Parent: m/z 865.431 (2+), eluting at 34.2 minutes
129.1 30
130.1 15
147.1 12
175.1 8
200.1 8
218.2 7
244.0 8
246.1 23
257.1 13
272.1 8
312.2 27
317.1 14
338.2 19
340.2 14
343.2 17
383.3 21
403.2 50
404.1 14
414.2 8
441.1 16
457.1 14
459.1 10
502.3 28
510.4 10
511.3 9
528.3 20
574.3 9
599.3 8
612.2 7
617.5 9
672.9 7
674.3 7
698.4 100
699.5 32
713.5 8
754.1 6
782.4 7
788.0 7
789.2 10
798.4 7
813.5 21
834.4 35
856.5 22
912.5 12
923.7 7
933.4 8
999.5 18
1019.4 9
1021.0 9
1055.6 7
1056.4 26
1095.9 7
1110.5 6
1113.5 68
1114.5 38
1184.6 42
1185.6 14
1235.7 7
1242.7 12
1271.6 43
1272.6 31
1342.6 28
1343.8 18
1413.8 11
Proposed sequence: GMGAAASAGGSVDPVVGQAK - 0.99
Elemental formula: C71H120N22O26S | Calculated monoisotopic mass: 1728.8465 Da | Explained intensity: 67% | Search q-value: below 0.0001 | Protein's organism: Xenopus laevis
Annotation:
mz,ion
698.4,y7
1113.5,y12
403.2,y4
1271.6,y14
1184.6,y13
1114.5,y12+i
699.5,y7+i
1272.6,y14+i
129.1,y1-H2O
1342.6,y15
502.3,y5
1056.4,y11
246.1,b3
856.5,precursor-H2O(2+)
813.5,y8
528.3,b7-H2O
999.5,y10
1343.8,y15+i
441.1,b6-H2O
404.1,y4+i
317.1,b4
1185.6,y13+i
147.1,y1
912.5,y9
1413.8,y16
459.1,b6
599.3,b8-H2O
200.1,y2-H2O
674.3,b9
218.2,y2

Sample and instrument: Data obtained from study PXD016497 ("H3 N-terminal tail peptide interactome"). This one is from Xenopus laevis. Sample details: material: egg extract; extract: biotinylated H3.3 N-terminal tail peptide pull-down, streptavidin beads. The digestion used trypsin. Setup: Orbitrap Fusion, HCD. Fragment masses are of low resolution, good to about 0.5 m/z.